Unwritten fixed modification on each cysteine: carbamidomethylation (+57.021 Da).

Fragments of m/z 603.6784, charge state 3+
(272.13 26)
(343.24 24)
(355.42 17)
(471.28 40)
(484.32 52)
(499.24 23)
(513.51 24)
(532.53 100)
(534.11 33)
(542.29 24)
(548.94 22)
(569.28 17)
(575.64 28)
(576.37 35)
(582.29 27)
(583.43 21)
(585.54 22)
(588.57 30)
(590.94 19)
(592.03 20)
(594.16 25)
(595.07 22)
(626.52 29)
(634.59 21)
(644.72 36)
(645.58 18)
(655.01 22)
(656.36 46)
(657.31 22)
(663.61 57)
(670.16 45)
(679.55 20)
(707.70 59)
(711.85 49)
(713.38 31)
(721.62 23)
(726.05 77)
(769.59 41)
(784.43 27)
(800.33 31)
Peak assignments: 272.13 y2 or b3 | 343.24 y3 | 471.28 y4 | 484.32 b5 | 499.24 y9²⁺ | 513.51 b10²⁺ | 542.29 y5 | 548.94 y10²⁺ | 634.59 b12²⁺ | 656.36 y6 | 657.31 y6 iso1 | 663.61 y12²⁺ | 670.16 b13²⁺ | 713.38 b7 | 769.59 y14²⁺ or b15²⁺ | 784.43 y7
Call: TGILVTQVNVQNAQAPR [very strong]
Mods: none; Formula: C77H133N25O25; Precursor error: +12.7 ppm; Bond coverage: 8 of 16; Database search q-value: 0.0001; Order not shown by the fragments: T1-V5, T6-Q7, N9-V10, A15-R17

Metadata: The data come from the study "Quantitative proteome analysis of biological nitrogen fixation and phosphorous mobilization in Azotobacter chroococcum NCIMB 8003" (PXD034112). Recorded for this sample: organism: Azotobacter chroococcum; strain: NCIMB 8003; material: cells. Peptides were generated by digestion with trypsin. Spectra from Orbitrap Fusion, fragmentation method CID. Low-resolution MS/MS; allow 0.5 m/z on fragment masses.